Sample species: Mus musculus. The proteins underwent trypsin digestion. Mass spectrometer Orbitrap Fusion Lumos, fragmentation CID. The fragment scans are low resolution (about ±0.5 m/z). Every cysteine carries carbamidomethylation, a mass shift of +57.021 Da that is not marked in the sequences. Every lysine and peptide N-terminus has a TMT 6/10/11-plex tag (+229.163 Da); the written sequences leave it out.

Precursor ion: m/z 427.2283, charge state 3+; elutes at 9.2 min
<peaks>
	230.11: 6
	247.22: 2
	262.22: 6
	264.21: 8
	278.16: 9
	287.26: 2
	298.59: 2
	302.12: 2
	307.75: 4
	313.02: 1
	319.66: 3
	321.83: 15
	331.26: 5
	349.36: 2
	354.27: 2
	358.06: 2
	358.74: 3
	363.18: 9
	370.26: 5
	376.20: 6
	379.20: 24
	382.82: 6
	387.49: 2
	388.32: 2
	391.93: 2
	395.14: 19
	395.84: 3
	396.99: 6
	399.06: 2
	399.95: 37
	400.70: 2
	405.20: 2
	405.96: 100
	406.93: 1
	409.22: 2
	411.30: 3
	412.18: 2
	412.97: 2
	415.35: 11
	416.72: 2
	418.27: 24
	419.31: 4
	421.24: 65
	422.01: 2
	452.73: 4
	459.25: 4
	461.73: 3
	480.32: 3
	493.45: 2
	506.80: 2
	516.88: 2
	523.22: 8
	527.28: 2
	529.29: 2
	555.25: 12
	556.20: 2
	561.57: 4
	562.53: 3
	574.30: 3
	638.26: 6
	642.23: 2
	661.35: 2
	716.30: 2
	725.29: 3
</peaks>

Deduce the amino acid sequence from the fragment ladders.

The 3+ precursor ion, m/z 427.2283, has neutral mass 1278.663 Da.

y ladder, starting at 19.018 for water plus a proton, read from the C-terminus:
y1 376.20: +357.18 = K(+229.16)
y2 523.22: +147.02 = tentatively F, or M(+15.99)
y3 638.26: +115.04 = D
y4 725.29: +87.03 = S
From the last y ion up to MH+: 554.38 = a gap that this step does not resolve

b series read N-terminus first; origin at a proton (1.007):
b1 331.26: +330.25 = T with the terminal +229.16
b2 418.27: +87.01 = S
b3 555.25: +136.98 = H

These singly charged ions give only part of the sequence: TSHSD[gap 147.02]K.

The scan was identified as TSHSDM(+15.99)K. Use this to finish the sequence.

- M(+15.99): calculated 147.035, observed 147.02
Whole peptide: calculated 1278.664 Da, measured 1278.663.

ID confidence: 99%
Fragment assignments: b3(2+) = 278.16, b4(2+) = 321.83, b1 = 331.26, y4(2+) = 363.18, y1 = 376.20, b5(2+) = 379.20, b2 = 418.27, b2+i = 419.31, precursor-H2O(3+) = 421.24, y2 = 523.22, a3 = 527.28, b3 = 555.25, b3+i = 556.20, y3 = 638.26, y4 = 725.29